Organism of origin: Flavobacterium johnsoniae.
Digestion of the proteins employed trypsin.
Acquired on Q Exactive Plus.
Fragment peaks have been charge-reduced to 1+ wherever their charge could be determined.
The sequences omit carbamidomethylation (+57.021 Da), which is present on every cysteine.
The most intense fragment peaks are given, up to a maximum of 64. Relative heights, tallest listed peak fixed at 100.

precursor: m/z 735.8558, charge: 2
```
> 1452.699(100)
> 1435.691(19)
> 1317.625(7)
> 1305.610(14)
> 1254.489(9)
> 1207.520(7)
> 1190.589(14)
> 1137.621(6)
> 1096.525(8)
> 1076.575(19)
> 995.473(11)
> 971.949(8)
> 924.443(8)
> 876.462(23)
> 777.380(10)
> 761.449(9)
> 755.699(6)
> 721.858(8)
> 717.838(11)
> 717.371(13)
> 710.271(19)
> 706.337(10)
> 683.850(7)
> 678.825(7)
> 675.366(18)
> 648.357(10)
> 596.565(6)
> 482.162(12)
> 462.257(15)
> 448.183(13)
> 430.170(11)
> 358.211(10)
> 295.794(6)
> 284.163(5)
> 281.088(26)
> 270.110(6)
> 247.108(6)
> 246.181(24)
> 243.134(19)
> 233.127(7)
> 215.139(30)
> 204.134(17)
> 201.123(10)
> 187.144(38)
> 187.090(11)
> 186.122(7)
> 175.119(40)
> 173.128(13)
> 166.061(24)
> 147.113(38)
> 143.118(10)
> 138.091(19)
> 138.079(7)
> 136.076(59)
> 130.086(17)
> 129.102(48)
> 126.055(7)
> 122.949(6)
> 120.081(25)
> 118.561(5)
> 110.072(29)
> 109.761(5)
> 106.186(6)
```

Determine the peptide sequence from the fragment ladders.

The neutral mass of the precursor (m/z 735.8558, 2+) is 1469.697 Da.

From a start of water plus a proton (19.018), the y ions read from the C-terminal end:
y1 147.113: +128.095 = K
y2 246.181: +99.068 = V
y4 462.257: +216.076 = a gap that fits D + T, or E + S (order open)
y6 648.357: +186.100 = a gap that fits S + V (order open)
y8 876.462: +228.105 = a gap that fits D + L/I, or E + V, or M + P, or N + N (order open)
y10 1076.575: +200.113 = a gap that fits L/I + S, or T + V (order open)
From the end of the y ladder to the whole peptide (MH+): 394.13 = an unresolved gap

b series from the N-terminal end, starting value H+ (1.007):
b1 166.061: +165.054 = H with the terminal +27.99
b2 281.088: +115.027 = D
b4 482.162: +201.074 = a gap that fits N + S (order open)
b6 710.271: +228.109 = a gap that fits D + L/I, or E + V, or M + P (order open)

b 281.088 plus y 1076.575 differs from the neutral mass plus two protons by 114.05 = N
b 482.162 plus y 1076.575 differs from the neutral mass plus two protons by 87.03 = S
b 482.162 plus y 876.462 differs from the neutral mass plus two protons by 113.09 = L/I
b 710.271 plus y 876.462 differs from the neutral mass plus two protons by 115.02 = D
b 710.271 plus y 648.357 differs from the neutral mass plus two protons by 113.08 = L/I

So far the sequence reads (fo)-HDNSLDL[gap 186.100][gap 216.076]VK, with masses in place of the unread parts. L stands for leucine or isoleucine, which have the same mass.

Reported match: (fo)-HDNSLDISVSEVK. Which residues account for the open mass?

Gap 186.100 -> SV (186.100)
Gap 216.076 -> SE (216.075)
The whole peptide comes to 1469.700 Da, against 1469.697 measured.

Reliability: 90%
Peak annotations: Imm-H 110.072, y1-H2O 129.102, y1-NH3 130.086, y1 147.113, b1 166.061, y2 246.181, b2 281.088, y4 462.257, b4 482.162, y6 648.357, b6 710.271, y8 876.462, y10 1076.575, b11-H2O 1207.520